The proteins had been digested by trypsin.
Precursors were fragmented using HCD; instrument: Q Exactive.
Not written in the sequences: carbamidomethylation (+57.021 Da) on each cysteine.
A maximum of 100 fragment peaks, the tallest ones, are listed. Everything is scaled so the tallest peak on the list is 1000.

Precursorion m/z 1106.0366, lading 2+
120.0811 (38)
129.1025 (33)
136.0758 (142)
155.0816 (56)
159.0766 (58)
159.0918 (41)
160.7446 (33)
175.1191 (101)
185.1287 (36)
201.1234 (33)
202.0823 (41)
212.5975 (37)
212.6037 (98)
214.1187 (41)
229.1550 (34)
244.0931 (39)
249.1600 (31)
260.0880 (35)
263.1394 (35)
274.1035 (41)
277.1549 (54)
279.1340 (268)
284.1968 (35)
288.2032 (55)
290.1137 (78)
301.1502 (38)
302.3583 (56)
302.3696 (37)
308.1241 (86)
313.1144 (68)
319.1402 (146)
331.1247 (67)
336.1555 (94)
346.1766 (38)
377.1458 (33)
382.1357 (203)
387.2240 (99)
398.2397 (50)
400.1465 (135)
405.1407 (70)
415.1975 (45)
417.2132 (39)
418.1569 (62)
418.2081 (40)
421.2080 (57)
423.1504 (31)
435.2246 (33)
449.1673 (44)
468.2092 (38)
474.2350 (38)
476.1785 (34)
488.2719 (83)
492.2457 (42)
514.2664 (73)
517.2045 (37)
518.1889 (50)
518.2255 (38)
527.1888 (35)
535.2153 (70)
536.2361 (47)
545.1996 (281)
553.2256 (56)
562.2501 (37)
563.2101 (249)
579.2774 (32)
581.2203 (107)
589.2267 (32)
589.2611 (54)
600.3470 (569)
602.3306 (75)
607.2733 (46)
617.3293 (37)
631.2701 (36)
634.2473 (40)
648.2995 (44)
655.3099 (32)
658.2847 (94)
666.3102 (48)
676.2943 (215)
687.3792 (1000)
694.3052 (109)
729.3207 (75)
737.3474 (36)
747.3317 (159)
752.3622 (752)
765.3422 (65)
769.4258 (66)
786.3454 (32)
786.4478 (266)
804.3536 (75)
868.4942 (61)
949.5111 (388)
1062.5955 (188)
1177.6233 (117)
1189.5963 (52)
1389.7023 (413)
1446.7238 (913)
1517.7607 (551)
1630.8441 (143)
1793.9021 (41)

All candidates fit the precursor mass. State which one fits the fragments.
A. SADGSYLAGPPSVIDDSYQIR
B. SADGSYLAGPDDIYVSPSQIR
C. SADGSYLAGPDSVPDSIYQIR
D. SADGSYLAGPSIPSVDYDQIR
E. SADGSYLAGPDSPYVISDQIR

Answer: B (SADGSYLAGPDDIYVSPSQIR).

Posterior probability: 99%
Peaks accounted for: 175.1191 [y1]; 288.2032 [y2]; 600.3470 [y5]; 687.3792 [y6]; 786.4478 [y7]; 949.5111 [y8]; 1062.5955 [y9]; 1177.6233 [y10]; 1389.7023 [y12]; 1446.7238 [y13]; 1517.7607 [y14]; 1630.8441 [y15]; 1793.9021 [y16]; 159.0766 [b2]; 274.1035 [b3]; 331.1247 [b4]; 418.1569 [b5]; 581.2203 [b6]; 694.3052 [b7]; 765.3422 [b8]; 769.4258 [y7-NH3]; 313.1144 [b4-H2O]; 400.1465 [b5-H2O]; 563.2101 [b6-H2O]; 676.2943 [b7-H2O]; 747.3317 [b8-H2O]; 804.3536 [b9-H2O]; 553.2256 [a6]; 666.3102 [a7]; 737.3474 [a8]; 155.0816 [int(GP)]; 185.1287 [int(LA)]; 244.0931 [int(ADG)]; 249.1600 [int(YL-CO)]; 260.0880 [int(DGS)]; 263.1394 [int(YV)]; 277.1549 [int(YL)]; 290.1137 [int(GSY-H2O)]; 308.1241 [int(GSY)]; 421.2080 [int(GSYL)]; 423.1504 [int(DGSY)]; 435.2246 [int(SYLA)]; 136.0758 [Y immonium]